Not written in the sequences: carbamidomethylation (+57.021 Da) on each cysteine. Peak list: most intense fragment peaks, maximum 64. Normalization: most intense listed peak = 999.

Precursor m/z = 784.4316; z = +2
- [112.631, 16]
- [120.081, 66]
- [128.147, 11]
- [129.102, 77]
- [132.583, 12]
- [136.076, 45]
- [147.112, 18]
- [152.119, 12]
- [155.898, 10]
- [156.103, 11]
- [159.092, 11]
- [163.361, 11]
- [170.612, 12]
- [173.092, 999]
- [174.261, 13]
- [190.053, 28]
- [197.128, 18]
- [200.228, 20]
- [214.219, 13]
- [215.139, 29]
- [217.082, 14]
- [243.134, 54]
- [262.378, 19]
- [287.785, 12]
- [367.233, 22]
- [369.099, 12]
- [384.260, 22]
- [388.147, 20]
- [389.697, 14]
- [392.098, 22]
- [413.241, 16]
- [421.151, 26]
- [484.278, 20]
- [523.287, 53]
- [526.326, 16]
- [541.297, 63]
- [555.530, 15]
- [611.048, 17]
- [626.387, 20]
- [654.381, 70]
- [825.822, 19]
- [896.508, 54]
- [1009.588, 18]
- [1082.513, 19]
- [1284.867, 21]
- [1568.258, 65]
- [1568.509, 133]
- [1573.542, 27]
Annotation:
173.09,y2
243.13,b2
413.24,b4
526.33,b5
654.38,b7
896.51,b9
1009.59,b10
215.14,a2
626.39,a7
197.13,internal-VP
217.08,internal-TD
Proposed sequence: LELGLGAIEITDAVPG
Conf.: fairly high
Chemical formula: C70H118N16O24 | Mass error: -1.2 ppm | Intensity explained: 57% | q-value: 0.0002 | Precursor neutral mass: 1566.849 Da | Order not fixed by the main ion series: L1-E2, L3-G4, G6-A7, I8-E9, T11-V14, P15-G16

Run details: The sample derives from Schistosoma mansoni. Conditions of this sample: material: esophageal fragment; time: adult, 45 days after mouse infection. Digestion enzyme: trypsin.